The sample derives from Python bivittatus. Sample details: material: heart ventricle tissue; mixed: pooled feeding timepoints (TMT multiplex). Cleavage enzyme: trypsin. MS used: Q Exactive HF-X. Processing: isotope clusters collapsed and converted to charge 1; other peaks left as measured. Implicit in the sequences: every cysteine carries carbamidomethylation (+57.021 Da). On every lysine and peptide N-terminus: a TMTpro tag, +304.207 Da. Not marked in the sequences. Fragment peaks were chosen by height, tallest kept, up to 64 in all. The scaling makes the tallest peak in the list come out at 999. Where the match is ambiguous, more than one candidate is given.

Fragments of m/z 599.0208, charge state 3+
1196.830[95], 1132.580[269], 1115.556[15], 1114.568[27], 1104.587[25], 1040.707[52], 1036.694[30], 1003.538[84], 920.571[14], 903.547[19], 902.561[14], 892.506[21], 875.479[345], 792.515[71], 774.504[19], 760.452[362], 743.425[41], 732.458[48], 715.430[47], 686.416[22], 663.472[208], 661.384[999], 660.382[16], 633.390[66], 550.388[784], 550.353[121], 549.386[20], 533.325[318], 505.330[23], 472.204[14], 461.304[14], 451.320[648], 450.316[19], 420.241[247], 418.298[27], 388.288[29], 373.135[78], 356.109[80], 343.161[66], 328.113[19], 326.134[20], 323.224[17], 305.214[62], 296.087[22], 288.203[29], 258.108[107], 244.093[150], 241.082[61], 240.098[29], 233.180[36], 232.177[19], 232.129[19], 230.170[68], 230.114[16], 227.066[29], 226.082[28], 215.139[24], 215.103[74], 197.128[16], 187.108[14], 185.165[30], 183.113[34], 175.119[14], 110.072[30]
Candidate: DLQVDQEIVK (high)
PTMs: only the fixed ones
Monoisotopic mass: 1794.0384 Da
Precursor mass error: +1.2 ppm
Explained intensity: 83%
Bond coverage: 9 of 9
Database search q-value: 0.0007
Organism: Python bivittatus
Order taken from the database: none
Assignments: 187.108 [int VD-CO] | 215.103 [int VD] | 230.114 [int QE-CO] | 240.098 [int QE-H2O] | 244.093 [int DQ] | 258.108 [int QE] | 305.214 [cleaved tag] | 343.161 [int QVD] | 373.135 [int DQE] | 420.241 [b1] | 451.320 [y1] | 472.204 [int VDQE] | 505.330 [a2] | 533.325 [b2] | 550.388 [y2] | 633.390 [a3] | 661.384 [b3] | 663.472 [y3] | 732.458 [a4] | 743.425 [b4-NH3] | 760.452 [b4] | 774.504 [y4-H2O] | 792.515 [y4] | 875.479 [b5] | 902.561 [y5-H2O] | 903.547 [y5-NH3] | 920.571 [y5] | 1003.538 [b6] | 1104.587 [a7] | 1114.568 [b7-H2O] | 1115.556 [b7-NH3] | 1132.580 [b7]